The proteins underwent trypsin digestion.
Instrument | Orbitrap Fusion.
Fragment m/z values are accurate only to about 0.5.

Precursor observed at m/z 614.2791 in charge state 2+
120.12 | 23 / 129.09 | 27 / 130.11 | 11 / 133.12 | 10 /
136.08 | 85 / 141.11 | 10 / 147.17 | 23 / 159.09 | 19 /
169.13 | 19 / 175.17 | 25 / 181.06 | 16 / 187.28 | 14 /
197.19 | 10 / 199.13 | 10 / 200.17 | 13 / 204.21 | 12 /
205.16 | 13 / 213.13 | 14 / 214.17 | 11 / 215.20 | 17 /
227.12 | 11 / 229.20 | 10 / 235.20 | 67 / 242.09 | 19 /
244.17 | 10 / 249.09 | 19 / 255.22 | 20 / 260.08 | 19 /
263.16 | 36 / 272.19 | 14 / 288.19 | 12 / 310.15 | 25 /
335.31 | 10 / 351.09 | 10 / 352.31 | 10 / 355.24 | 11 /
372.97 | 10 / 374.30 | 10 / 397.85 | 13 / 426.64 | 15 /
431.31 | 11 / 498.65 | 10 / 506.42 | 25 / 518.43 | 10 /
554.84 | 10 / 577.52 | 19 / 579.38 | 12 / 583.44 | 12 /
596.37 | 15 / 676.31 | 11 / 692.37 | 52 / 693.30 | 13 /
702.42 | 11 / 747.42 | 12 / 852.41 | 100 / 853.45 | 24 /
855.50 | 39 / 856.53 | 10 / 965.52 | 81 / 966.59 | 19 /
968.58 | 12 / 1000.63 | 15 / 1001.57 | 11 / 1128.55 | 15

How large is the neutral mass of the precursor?
1226.544 Da. Working: subtract the proton mass 1.00728 from the m/z, then multiply by 2.

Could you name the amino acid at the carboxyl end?
Arginine (R)

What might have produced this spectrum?
VYIC(+57.02)DEC(+57.02)IR, 0.99

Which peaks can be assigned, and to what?
y6 852.41 | immonium Y 136.08 | y7 965.52 | a2 235.20 | y5 692.37 | b2 263.16 | y1 175.17 | y6 13C 853.45 | y7 13C 966.59 | y8 1128.55 | y5 13C 693.30 | y2 288.19 | y3-NH3 431.31

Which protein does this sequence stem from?
ATP-dependent Clp protease ATP-binding subunit ClpX (clpX, P57548), residues 34 to 42.